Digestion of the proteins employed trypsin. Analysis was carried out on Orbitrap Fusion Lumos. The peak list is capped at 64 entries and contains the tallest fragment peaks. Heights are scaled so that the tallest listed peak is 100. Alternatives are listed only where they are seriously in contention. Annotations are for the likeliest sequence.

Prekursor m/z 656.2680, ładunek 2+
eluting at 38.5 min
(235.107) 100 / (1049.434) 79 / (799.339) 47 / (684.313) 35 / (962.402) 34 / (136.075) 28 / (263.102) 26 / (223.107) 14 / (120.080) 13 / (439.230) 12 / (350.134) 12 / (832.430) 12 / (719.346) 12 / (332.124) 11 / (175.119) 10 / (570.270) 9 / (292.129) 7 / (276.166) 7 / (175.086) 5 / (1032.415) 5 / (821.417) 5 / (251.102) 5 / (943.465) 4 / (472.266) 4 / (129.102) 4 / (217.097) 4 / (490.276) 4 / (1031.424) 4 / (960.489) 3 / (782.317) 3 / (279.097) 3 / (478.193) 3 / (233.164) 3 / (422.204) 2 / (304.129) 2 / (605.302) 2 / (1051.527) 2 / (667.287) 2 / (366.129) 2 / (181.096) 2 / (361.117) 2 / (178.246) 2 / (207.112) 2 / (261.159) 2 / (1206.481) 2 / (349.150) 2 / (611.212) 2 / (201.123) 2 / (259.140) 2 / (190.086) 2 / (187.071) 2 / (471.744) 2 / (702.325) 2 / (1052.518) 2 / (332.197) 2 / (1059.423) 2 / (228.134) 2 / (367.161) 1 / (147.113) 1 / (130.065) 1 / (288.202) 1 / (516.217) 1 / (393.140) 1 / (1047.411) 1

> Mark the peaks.
235.107 [a2], 1049.434 [y8], 799.339 [y6], 684.313 [y5], 962.402 [y7], 136.075 [immonium Y], 263.102 [b2], 223.107 [internal SY-CO], 120.080 [immonium F], 439.230 [y3], 350.134 [b3], 332.124 [b3-H2O], 175.119 [y1], 570.270 [y4], 276.166 [y2], 1032.415 [y8-NH3], 251.102 [internal SY], 1031.424 [y8-H2O], 782.317 [y6-NH3], 279.097 [internal YD], 422.204 [y3-NH3], 667.287 [y5-NH3], 366.129 [internal SYD], 361.117 [internal DNM], 259.140 [y2-NH3], 516.217 [y8-H2O++], 393.140 [internal YDN]

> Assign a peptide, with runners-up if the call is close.
DFSYDNMYTR
Probability correct: 0.99

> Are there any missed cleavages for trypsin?
No missed sites.

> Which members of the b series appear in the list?
b2 and b3.

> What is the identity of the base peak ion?
Identity of m/z 235.107: a2 - the first 2 residues (DF), charge 1+, minus CO.

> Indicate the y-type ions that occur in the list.
y1, y2, y3, y4, y5, y6, y7 and y8.